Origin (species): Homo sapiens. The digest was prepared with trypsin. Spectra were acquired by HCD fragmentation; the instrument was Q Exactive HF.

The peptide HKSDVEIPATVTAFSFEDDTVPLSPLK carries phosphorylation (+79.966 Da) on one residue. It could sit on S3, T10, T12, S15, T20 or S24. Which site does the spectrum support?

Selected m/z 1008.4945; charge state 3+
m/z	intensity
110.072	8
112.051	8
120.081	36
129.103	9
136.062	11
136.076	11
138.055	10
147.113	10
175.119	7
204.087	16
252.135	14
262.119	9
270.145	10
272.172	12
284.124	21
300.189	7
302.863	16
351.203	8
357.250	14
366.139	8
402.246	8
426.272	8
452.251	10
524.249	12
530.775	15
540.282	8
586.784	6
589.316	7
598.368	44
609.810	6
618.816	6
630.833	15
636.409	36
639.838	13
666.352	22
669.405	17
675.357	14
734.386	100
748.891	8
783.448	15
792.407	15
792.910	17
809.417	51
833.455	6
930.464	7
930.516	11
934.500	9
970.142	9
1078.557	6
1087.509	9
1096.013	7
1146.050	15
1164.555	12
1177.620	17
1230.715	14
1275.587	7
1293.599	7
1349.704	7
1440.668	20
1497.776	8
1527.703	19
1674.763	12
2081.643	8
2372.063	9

The modification must be on S24, not on T20, to fit y4 at 524.249, y6 at 734.386 and b20++ at 1096.013. y6 at 734.386, b15++ at 792.407 and y12 at 1440.668 will fit S24 but will not fit S15. y6 at 734.386, y12 at 1440.668 and y13 at 1527.703: consistent with S24, not with T12. HKSDVEIPATVTAFSFEDDTVPLS(+79.97)PLK, modified at S24.

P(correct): 0.99
Peak assignments:
- y1, 147.11
- y3, 357.25
- y4, 524.25
- y6, 734.39
- y7, 833.46
- y8, 934.50
- y10, 1164.56
- y11, 1293.60
- y12, 1440.67
- y13, 1527.70
- y14, 1674.76
- b7, 809.42
- b10, 1078.56
- b11, 1177.62
- b11++, 589.32
- b12++, 639.84
- b13, 1349.70
- b13++, 675.36
- b14++, 748.89
- b15++, 792.41
- b17++, 930.46
- b20++, 1096.01
- y1-H2O, 129.10
- y4-H3PO4, 426.27
- y6-H3PO4, 636.41
- y11-H2O, 1275.59
- b10-H2O++, 530.78
- b12-H2O++, 630.83
- b13-H2O++, 666.35
- b20-NH3++, 1087.51
- internal-PAT-H2O, 252.14
- internal-PAT, 270.15
- imm. H, 110.07
- imm. F, 120.08
- b15++ iso1, 792.91